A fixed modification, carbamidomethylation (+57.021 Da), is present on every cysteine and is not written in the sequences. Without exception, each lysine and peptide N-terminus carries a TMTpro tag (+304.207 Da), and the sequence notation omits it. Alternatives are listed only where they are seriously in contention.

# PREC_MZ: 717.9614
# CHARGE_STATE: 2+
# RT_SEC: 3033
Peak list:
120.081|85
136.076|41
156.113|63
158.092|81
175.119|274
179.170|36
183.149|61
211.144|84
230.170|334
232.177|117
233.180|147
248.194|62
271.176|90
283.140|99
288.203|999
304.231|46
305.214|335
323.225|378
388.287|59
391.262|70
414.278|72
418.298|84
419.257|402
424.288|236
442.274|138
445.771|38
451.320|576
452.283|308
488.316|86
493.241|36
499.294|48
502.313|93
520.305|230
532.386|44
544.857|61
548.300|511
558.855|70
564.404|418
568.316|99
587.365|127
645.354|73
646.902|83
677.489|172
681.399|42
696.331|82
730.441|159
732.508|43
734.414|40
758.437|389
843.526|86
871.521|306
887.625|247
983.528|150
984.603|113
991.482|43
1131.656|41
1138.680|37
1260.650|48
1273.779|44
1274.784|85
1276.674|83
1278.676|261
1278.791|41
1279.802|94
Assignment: NEPLIIK (prob. 0.99)
Modified residues: only the fixed ones
Calculated monoisotopic mass: 1433.9103 Da
Mass error: -1.4 ppm
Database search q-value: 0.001
From protein: Cadherin-8 (Cdh8, O54800)
Protein positions: 649-655
Residues whose order the peaks leave open: none
Assigned peaks: 305.21 (cleaved tag) | 391.26 (a1+) | 419.26 (b1+) | 451.32 (y1+) | 520.31 (a2+) | 548.30 (b2+) | 564.40 (y2+) | 645.35 (b3+) | 677.49 (y3+) | 730.44 (a4+) | 758.44 (b4+) | 843.53 (a5+) | 871.52 (b5+) | 887.63 (y5+) | 984.60 (b6+)

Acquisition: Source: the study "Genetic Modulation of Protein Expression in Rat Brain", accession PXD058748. The biological material was derived from Rattus norvegicus. Recorded for this sample: material: whole brain. Digested with trypsin. Acquired on Orbitrap Fusion with HCD.